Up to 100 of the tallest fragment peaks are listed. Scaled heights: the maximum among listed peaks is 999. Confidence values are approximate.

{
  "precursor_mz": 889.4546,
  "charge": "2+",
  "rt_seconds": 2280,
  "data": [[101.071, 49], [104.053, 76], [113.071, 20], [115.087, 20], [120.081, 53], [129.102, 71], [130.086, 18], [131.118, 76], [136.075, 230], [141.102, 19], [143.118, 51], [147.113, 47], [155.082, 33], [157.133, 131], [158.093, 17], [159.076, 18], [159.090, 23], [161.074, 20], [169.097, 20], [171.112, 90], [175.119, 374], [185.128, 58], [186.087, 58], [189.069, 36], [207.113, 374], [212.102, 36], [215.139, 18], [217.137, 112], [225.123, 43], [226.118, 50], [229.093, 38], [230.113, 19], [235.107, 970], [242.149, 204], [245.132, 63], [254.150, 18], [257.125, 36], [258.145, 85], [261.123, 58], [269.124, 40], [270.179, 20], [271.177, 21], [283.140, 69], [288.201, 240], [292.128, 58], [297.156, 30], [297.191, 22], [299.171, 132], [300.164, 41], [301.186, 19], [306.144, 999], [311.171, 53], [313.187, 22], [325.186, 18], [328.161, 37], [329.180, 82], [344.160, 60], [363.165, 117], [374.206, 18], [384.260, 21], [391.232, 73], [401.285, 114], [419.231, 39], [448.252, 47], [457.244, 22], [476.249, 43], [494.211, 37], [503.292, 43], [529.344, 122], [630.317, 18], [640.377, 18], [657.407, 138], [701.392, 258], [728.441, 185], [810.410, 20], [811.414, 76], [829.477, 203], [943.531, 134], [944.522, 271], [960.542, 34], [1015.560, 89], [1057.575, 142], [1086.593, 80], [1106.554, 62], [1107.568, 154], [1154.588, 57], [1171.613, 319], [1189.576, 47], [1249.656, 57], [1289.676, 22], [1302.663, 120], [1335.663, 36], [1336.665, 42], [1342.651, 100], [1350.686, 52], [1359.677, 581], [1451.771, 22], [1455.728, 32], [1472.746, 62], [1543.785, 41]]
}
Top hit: AYAIGINNNTAQQIMR, probability 99%
Elemental formula: C75H124N24O24S; Theoretical neutral mass: 1776.8941 Da; Explained intensity: 52%; Precursor neutral mass: 1776.895 Da; Stretches of unproven order: A1-Y2, N7-Q13
Fragment ions: 175.119 (y1) | 1189.576 (y10) | 1302.663 (y11) | 1543.785 (y14) | 235.107 (b2) | 306.144 (b3) | 419.231 (b4) | 476.249 (b5) | 1359.677 (b13) | 1472.746 (b14) | 158.093 (y1-NH3) | 1342.651 (b13-NH3) | 1455.728 (b14-NH3) | 207.113 (a2) | 391.232 (a4) | 448.252 (a5) | 143.118 (internal-IG-CO) | 157.133 (internal-AI-CO) | 171.112 (internal-IG) | 185.128 (internal-AI) | 217.137 (internal-IM-CO) | 229.093 (internal-NN) | 242.149 (internal-QI) | 245.132 (internal-IM) | 257.125 (internal-QQ) | 328.161 (internal-AQQ) | 101.071 (immonium Q) | 104.053 (immonium M) | 136.075 (immonium Y)

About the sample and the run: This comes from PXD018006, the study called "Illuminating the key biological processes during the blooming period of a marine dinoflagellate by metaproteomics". The sample analysed here came from Prorocentrum donghaiense. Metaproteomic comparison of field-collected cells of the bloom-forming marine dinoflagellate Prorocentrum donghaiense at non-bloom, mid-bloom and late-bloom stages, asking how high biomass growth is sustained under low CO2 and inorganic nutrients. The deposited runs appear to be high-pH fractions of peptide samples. Sample conditions: material: cells (field phytoplankton); setting: coastal sea, dinoflagellate bloom area; extract: tryptic peptides, high-pH reversed-phase fraction. Proteolysis was carried out with trypsin. The peptide ions were fragmented by HCD; the mass spectrometer was Q Exactive HF.